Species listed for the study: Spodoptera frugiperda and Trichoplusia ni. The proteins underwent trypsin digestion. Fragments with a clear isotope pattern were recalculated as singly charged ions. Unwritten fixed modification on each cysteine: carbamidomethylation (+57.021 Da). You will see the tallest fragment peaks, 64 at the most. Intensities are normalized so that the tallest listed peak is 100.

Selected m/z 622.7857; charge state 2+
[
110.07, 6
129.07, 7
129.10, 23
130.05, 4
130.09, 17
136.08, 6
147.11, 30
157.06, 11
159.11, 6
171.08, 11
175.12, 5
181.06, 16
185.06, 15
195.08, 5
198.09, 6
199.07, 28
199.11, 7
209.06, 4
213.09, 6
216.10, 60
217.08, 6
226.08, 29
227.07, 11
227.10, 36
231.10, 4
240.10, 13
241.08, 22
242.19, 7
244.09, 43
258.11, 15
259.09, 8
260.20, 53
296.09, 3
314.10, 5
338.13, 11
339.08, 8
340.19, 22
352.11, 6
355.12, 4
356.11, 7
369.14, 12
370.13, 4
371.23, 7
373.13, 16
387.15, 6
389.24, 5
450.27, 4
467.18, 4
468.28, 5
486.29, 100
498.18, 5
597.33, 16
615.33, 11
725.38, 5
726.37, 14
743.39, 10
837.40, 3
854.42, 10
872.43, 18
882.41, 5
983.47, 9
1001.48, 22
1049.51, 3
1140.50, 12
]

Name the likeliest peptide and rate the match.
NEEEQEPELK
Match confidence: 0.99
Alternative assignments: none found

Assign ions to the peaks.
y1 = 147.11, y2 = 260.20, y3 = 389.24, y4 = 486.29, y5 = 615.33, y6 = 743.39, y7 = 872.43, y8 = 1001.48, b2 = 244.09, b3 = 373.13, y1-H2O = 129.10, y1-NH3 = 130.09, y2-H2O = 242.19, y3-H2O = 371.23, y4-H2O = 468.28, y5-H2O = 597.33, y6-H2O = 725.38, y6-NH3 = 726.37, y7-H2O = 854.42, y8-H2O = 983.47, b2-H2O = 226.08, b2-NH3 = 227.07, b3-H2O = 355.12, b3-NH3 = 356.11, a2 = 216.10, internal EP-CO = 199.11, internal EP = 227.10, internal EE-CO = 231.10, internal EQ-H2O = 240.10, internal EE-H2O = 241.08, internal EQ = 258.11, internal EE = 259.09, internal PEL = 340.19, internal EEQ-H2O = 369.14, internal EEQ = 387.15

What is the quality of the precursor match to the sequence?
m/z (calc) = 622.7857; error = 0.0 ppm.

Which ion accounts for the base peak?
m/z 486.29 corresponds to y4, i.e. the last 4 residues (PELK), charge 1+.

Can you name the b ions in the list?
b2 and b3.